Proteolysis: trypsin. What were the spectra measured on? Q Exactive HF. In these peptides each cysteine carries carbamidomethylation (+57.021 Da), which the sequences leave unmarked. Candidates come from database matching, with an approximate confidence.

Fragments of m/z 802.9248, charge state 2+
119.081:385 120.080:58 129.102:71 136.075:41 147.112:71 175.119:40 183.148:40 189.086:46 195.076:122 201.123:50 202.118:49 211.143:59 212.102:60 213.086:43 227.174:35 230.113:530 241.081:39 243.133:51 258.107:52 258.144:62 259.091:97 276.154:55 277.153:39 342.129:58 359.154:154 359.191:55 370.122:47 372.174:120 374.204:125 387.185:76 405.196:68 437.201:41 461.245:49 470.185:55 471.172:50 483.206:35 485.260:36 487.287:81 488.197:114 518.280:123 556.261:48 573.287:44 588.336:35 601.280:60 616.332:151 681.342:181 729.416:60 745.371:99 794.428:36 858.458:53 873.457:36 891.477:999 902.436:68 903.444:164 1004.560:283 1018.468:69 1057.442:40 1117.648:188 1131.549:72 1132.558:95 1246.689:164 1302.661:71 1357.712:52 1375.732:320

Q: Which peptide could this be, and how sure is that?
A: TQEELLPIYLEEK
Certainty: very high

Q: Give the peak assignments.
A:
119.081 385 ?
120.080 58 ?
129.102 71 y(1)-H2O
136.075 41 imm(Y)
147.112 71 y(1)
175.119 40 ?
183.148 40 LP-CO internal
189.086 46 ?
195.076 122 ?
201.123 50 ?
202.118 49 a(2)
211.143 59 LP internal
212.102 60 b(2)-H2O
213.086 43 b(2)-NH3
227.174 35 LL internal
230.113 530 b(2)
241.081 39 EE-H2O internal
243.133 51 EL internal
258.107 52 QE internal
258.144 62 y(2)-H2O
259.091 97 EE internal
276.154 55 y(2)
277.153 39 IY internal
342.129 58 b(3)-NH3
359.154 154 b(3)
359.191 55 ?
370.122 47 ?
372.174 120 EEL internal
374.204 125 PIY internal
387.185 76 y(3)-H2O
405.196 68 y(3)
437.201 41 ?
461.245 49 ?
470.185 55 b(4)-H2O
471.172 50 b(4)-NH3
483.206 35 ?
485.260 36 EELL internal
487.287 81 LPIY internal
488.197 114 b(4)
518.280 123 y(4)
556.261 48 ?
573.287 44 a(5)
588.336 35 ?
601.280 60 b(5)
616.332 151 PIYLE internal
681.342 181 y(5)
729.416 60 ?
745.371 99 PIYLEE internal
794.428 36 y(6)
858.458 53 ?
873.457 36 ?
891.477 999 y(7)
902.436 68 ?
903.444 164 ?
1004.560 283 y(8)
1018.468 69 ?
1057.442 40 ?
1117.648 188 y(9)
1131.549 72 ?
1132.558 95 ?
1246.689 164 y(10)
1302.661 71 ?
1357.712 52 y(11)-H2O
1375.732 320 y(11)